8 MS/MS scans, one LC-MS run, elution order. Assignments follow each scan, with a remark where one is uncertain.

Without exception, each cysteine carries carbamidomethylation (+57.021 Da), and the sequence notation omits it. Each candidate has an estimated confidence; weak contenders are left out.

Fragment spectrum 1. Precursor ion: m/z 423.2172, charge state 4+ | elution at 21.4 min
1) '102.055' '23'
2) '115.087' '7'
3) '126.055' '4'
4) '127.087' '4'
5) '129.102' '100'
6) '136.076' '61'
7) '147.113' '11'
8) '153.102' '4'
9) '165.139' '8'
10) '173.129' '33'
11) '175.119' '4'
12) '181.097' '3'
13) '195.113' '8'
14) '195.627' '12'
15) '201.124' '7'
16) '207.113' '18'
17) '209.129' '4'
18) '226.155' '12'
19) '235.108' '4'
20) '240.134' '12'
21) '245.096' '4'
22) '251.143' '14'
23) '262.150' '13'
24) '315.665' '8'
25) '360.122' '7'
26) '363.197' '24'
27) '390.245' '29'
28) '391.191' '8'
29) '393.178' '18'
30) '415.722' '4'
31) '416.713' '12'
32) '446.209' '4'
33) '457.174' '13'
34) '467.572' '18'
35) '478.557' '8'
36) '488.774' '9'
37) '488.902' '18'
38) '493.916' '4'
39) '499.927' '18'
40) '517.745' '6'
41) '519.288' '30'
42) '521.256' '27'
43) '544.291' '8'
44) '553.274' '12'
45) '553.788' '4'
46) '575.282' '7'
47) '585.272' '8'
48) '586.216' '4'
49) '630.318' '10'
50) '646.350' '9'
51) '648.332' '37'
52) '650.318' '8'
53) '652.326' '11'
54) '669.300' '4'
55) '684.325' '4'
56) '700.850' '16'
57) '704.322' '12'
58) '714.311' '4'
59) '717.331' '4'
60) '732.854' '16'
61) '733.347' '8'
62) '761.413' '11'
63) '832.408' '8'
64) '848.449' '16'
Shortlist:
#1 KPPM[+15.9949]DEKSLEESRK (99%)
Mods: oxidation on M4
Explained intensity: 57%
From protein: Glutathione S-transferase A2 (GSTA2, P09210)
Taxon: Homo sapiens
Measured neutral mass: 1688.840 Da
Peak annotations:
147.113	y1
390.245	y3
195.627	y3++
519.288	y4
648.332	y5
761.413	y6
848.449	y7
488.774	y8++
684.325	y11++
732.854	y12++
488.902	y12+++
521.256	y13+++
226.155	b2
585.272	b5
714.311	b6
391.191	b10+++
129.102	y1-H2O
251.143	y4-H2O++
630.318	y5-H2O
315.665	y5-H2O++
415.722	y7-H2O++
544.291	y9-H2O++
652.326	y11-CH4SO++
700.850	y12-CH4SO++
209.129	b2-NH3
153.102	b3-H2O++
650.318	b6-CH4SO
360.122	PM[+15.9949]D internal
457.174	PPM[+15.9949]D internal
586.216	PPM[+15.9949]DE internal
102.055	Imm-E

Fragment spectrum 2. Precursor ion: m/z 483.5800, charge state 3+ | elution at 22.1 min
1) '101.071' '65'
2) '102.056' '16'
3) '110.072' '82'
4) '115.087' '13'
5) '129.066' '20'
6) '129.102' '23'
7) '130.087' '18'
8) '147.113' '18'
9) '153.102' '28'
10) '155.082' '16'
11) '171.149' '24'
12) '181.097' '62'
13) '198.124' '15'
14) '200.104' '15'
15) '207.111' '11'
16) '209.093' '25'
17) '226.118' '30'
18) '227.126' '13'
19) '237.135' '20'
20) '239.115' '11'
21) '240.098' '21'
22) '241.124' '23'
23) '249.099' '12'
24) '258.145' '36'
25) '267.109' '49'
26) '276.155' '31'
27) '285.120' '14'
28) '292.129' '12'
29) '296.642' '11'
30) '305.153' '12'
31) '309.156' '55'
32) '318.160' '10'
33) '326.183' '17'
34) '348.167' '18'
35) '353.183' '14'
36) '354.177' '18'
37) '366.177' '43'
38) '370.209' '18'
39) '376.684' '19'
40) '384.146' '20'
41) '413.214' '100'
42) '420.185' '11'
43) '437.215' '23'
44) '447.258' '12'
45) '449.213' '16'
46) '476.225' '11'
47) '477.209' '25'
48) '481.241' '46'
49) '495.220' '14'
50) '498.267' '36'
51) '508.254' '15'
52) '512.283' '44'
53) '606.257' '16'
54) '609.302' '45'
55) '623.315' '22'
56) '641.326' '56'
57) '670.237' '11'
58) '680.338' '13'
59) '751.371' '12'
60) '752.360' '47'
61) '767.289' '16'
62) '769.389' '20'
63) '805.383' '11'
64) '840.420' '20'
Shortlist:
#1 QQLQLMAQDAFR (90%)
Mods: none
Explained intensity: 15%
From protein: Death domain-associated protein 6 (DAXX, Q9UER7)
Taxon: Homo sapiens
Measured neutral mass: 1447.718 Da
Peak annotations:
508.254	y4
354.177	y6++
370.209	b3
498.267	b4
239.115	b2-H2O
240.098	b2-NH3
353.183	b3-NH3
481.241	b4-NH3
101.071	a1

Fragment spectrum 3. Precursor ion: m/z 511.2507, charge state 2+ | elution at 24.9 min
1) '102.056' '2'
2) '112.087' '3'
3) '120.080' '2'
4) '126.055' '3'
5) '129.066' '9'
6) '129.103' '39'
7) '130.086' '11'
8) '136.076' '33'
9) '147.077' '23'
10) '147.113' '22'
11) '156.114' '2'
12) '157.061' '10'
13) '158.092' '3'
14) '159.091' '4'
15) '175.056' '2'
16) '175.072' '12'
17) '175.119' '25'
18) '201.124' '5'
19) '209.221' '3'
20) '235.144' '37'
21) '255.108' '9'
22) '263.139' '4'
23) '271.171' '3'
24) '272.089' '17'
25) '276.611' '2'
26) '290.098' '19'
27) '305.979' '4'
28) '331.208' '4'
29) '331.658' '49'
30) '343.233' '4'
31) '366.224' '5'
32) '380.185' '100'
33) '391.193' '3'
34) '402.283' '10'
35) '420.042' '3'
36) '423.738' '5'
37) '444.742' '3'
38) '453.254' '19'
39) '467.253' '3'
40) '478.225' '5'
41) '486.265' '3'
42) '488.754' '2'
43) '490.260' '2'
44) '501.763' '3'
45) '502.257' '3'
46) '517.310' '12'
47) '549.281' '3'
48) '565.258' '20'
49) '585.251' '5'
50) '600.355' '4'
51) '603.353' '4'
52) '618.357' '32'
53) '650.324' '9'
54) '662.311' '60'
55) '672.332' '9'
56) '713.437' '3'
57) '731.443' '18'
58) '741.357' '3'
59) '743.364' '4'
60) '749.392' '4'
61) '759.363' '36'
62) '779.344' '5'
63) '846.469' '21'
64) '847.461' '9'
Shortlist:
#1 YVPPSSTDR (99%)
Mods: none
Explained intensity: 49%
From protein: Mucin-1 (MUC1, P15941)
Taxon: Homo sapiens
Measured neutral mass: 1020.487 Da
Peak annotations:
175.119	y1
391.193	y3
478.225	y4
565.258	y5
662.311	y6
331.658	y6++
759.363	y7
380.185	y7++
263.139	b2
158.092	y1-NH3
741.357	y7-H2O
235.144	a2
585.251	PPSSTD internal
112.087	Imm-R-NH3
136.076	Imm-Y
Probably co-isolated: SSDLTDRVK, 2+, precursor 510.77. Ions: y1 147.113, b2 175.072, b3 290.098, y3 402.283, y4 517.310, y5 618.357, y6 731.443, y7 846.469

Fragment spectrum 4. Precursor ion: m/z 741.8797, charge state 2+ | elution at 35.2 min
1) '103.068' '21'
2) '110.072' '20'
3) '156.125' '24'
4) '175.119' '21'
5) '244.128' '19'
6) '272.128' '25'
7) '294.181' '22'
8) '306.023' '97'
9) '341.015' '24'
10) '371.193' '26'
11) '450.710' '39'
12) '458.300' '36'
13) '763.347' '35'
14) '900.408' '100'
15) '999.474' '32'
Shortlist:
#1 DGVVLVHCNAGVSR (90%)
Mods: only the fixed ones
Explained intensity: 59%
From protein: Dual specificity protein phosphatase 19 (DUSP19, Q8WTR2)
Taxon: Homo sapiens
Measured neutral mass: 1481.745 Da
Peak annotations:
175.119	y1
763.347	y7
900.408	y8
450.710	y8++
999.474	y9
272.128	b3
371.193	b4
244.128	a3
110.072	Imm-H

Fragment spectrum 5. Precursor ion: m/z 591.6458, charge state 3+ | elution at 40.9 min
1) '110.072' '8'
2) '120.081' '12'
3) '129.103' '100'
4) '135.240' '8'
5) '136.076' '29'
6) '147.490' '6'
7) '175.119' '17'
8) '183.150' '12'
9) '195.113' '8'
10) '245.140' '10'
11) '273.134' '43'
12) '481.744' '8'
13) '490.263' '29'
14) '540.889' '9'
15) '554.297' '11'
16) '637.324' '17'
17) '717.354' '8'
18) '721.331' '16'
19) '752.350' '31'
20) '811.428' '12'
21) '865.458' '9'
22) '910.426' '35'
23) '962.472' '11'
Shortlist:
#1 KYYKVEPLDFGGTQK (90%)
Mods: none
Explained intensity: 55%
From protein: Beta-hexosaminidase subunit beta (HEXB, P07686)
Taxon: Homo sapiens
Measured neutral mass: 1771.916 Da
Peak annotations:
490.263	y5
637.324	y6
752.350	y7
962.472	y9
481.744	y9++
811.428	b6
129.103	y1-H2O
120.081	Imm-F
136.076	Imm-Y

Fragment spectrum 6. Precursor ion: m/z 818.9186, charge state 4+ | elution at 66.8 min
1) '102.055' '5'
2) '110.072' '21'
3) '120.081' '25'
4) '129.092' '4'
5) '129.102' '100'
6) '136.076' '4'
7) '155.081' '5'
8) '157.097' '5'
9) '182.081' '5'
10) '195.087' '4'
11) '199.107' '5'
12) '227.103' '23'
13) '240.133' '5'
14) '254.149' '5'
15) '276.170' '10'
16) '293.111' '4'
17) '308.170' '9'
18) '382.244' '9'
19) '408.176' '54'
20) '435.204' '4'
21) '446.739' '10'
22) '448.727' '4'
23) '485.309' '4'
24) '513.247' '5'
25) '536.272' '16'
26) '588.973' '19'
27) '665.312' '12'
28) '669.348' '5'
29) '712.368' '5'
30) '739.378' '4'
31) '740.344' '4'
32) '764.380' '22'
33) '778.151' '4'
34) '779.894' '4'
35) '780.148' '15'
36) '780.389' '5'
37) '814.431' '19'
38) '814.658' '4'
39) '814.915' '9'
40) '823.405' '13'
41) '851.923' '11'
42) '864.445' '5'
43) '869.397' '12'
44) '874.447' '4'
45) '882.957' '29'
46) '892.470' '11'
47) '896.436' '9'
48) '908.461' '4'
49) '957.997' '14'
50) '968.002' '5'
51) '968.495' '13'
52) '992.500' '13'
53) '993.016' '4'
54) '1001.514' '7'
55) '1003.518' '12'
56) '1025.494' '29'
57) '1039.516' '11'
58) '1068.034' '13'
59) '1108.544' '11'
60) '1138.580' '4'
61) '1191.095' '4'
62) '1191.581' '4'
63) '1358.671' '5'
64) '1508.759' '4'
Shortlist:
#1 GVGPVKENDEIEAGIHGLVSMTFKVEKPEY (99%)
Mods: none
Explained intensity: 91%
From protein: Oxaloacetate tautomerase FAHD1, mitochondrial (FAHD1, Q6P587)
Taxon: Homo sapiens
Measured neutral mass: 3271.645 Da
Peak annotations:
182.081	y1
408.176	y3
536.272	y4
665.312	y5
764.380	y6
892.470	y7
446.739	y7++
1358.671	y11
814.431	y14++
882.957	y15++
588.973	y15+++
968.002	y17++
1003.518	y18++
669.348	y18+++
1068.034	y19++
712.368	y19+++
1039.516	y28+++
779.894	y28++++
157.097	b2
896.436	b9
448.727	b9++
1025.494	b10
513.247	b10++
1138.580	b11
1508.759	b15
823.405	b16++
851.923	b17++
908.461	b18++
957.997	b19++
1001.514	b20++
1191.095	b23++
293.111	y2-H2O
874.447	y15-NH3++
814.915	b16-NH3++
992.500	b20-H2O++
993.016	b20-NH3++
1108.544	b22-H2O++
129.102	a2
814.658	parent-NH3++++
155.081	GP internal
195.087	HG internal
199.107	PE-CO internal
227.103	PE internal
254.149	VGP internal
276.170	FK internal
308.170	GIH internal
382.244	GPVK internal
485.309	KVEK internal
102.055	Imm-E
110.072	Imm-H
120.081	Imm-F
136.076	Imm-Y
780.148	y28++++ isotope

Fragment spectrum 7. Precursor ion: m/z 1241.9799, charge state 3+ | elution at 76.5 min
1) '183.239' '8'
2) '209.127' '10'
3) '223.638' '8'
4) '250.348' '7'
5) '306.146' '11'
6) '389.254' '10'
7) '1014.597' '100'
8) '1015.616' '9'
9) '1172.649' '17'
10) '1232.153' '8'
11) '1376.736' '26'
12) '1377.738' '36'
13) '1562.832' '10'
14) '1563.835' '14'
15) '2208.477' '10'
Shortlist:
#1 FASYINNDMVLQKEPAGAVIWGFGTPGATVTVTLR (60%)
Measured neutral mass: 3722.918 Da
Peak annotations:
389.254	y3
1014.597	y10
1172.649	y12
1376.736	y14
1562.832	y15
306.146	b3
1377.738	y14 isotope
1563.835	y15 isotope

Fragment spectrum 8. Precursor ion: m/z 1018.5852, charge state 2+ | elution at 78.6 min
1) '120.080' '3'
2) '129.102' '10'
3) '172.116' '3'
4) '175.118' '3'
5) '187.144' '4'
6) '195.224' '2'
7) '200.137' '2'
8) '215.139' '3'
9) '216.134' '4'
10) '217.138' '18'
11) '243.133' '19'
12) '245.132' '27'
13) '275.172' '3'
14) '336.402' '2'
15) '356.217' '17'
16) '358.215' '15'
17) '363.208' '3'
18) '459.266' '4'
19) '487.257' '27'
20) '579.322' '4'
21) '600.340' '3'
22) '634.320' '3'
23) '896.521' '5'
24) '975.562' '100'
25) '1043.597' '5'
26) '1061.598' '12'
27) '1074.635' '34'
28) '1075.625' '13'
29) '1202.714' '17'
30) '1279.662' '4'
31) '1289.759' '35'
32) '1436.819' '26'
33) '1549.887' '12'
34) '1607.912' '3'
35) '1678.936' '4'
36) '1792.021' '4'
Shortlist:
#1 MILELFSKVPSLVGSFIR (99%)
Mods: none
Explained intensity: 87%
From protein: Glutathione S-transferase omega-1 (GSTO1, P78417)
Taxon: Homo sapiens
Measured neutral mass: 2035.156 Da
Peak annotations:
175.118	y1
579.322	y5
975.562	y9
1074.635	y10
1202.714	y11
1289.759	y12
1436.819	y13
1549.887	y14
1678.936	y15
1792.021	y16
896.521	y16++
245.132	b2
358.215	b3
487.257	b4
600.340	b5
1061.598	b9
1043.597	b9-H2O
217.138	a2
215.139	LE-CO internal
216.134	SK internal
243.133	LE internal
356.217	ILE internal
120.080	Imm-F

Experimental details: Sample: Homo sapiens. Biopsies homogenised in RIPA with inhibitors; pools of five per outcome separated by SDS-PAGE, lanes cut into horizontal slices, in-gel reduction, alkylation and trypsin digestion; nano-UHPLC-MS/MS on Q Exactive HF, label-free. The peptides result from digestion with trypsin. Measurements were performed with Q Exactive HF as the instrument.